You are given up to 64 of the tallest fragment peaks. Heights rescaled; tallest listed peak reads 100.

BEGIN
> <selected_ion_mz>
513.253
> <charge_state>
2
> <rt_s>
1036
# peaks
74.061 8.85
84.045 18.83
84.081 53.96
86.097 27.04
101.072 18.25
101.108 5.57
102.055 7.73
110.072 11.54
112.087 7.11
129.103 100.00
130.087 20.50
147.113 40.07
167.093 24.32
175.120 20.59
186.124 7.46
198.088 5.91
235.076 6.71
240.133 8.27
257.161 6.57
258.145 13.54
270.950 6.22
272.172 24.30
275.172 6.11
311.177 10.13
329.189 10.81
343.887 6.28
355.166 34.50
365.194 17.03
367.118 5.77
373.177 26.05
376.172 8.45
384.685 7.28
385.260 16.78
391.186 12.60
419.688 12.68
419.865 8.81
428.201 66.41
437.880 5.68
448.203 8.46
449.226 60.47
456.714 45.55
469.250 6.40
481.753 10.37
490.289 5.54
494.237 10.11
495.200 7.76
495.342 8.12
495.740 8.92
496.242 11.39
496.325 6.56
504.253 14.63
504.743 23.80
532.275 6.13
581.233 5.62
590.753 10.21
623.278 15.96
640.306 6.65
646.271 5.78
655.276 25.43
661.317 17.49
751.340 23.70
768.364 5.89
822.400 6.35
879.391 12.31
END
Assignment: LGH[Carbamidomethyl]EEQQK (high)
Calculated monoisotopic mass: 1024.4938 Da | Share of listed intensity explained: 58% | Backbone bonds with an ion: 7 of 7 | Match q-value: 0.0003 | Observed mass: 1024.491 Da | Stretches of unproven order: none
Identified fragments: 84.045 (imm(E-H2O)); 84.081 (imm(K-NH3)); 86.097 (imm(L/I)); 101.072 (imm(Q)); 101.108 (imm(K)); 102.055 (imm(E)); 110.072 (imm(H)); 129.103 (y1-H2O); 130.087 (y1-NH3); 147.113 (y1); 257.161 (y2-H2O); 258.145 (y2-NH3); 275.172 (y2); 365.194 (b3); 376.172 (b6^2); 419.688 (y6-NH3^2); 428.201 (y6^2); 448.203 (y7-NH3^2); 456.714 (y7^2); 494.237 (b4); 504.253 (precursor-H2O^2); 504.743 (precursor-NH3^2); 532.275 (y4); 581.233 (H[Carbamidomethyl]EEQ internal); 623.278 (b5); 661.317 (y5); 751.340 (b6); 879.391 (b7)

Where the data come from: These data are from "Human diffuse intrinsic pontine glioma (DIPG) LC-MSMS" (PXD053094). Source species: Homo sapiens. Sample conditions: material: anti-Flag immunoprecipitate from whole-cell lysate; extract: Flag affinity pull-down, SDS-PAGE gel bands. The enzyme used for digestion was trypsin. The measurements used Q Exactive HF as the mass spectrometer and HCD for fragmentation.